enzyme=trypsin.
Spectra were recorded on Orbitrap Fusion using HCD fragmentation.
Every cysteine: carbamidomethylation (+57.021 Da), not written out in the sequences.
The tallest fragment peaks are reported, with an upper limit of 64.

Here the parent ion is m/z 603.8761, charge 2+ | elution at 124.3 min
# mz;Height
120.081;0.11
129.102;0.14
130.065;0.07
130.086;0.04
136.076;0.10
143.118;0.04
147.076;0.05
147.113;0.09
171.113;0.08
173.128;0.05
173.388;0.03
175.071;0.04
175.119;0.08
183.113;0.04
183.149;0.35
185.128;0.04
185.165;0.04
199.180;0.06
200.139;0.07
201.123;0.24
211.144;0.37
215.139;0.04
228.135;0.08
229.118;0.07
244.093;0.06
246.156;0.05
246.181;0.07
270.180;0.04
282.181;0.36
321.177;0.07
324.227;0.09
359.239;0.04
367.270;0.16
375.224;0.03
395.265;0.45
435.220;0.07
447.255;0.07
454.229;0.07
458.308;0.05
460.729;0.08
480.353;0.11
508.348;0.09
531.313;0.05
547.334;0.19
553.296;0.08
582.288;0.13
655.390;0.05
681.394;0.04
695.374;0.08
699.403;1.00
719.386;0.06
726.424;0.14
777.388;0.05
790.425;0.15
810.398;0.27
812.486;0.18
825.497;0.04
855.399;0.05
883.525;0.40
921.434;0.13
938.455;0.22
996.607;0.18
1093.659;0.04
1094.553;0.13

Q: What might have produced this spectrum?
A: LPIAIPAGVEVK, 0.99

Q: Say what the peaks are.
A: y1+ = 147.113 | y2+ = 246.181 | y3+ = 375.224 | y5+ = 531.313 | y7+ = 699.403 | y8+ = 812.486 | y9+ = 883.525 | y10+ = 996.607 | y11+ = 1093.659 | y11++ = 547.334 | b2+ = 211.144 | b3+ = 324.227 | b4+ = 395.265 | b5+ = 508.348 | y1-H2O+ = 129.102 | y1-NH3+ = 130.086 | y7-H2O+ = 681.394 | a2+ = 183.149 | a4+ = 367.270 | a5+ = 480.353 | int. IA = 185.128 | int. VE-CO = 201.123 | int. AGV = 228.135 | int. VE = 229.118 | int. PIA = 282.181 | int. PAGVE = 454.229 | int. PAGVEV = 553.296
Another precursor seems to contribute: LGVQDLFNSSK, 2+, precursor 604.32. Ions: b2+ = 171.113 | b3+ = 270.180 | y3+ = 321.177 | y4+ = 435.220 | y5+ = 582.288 | y6+ = 695.374 | y7+ = 810.398 | y8+ = 938.455 | y10+ = 1094.553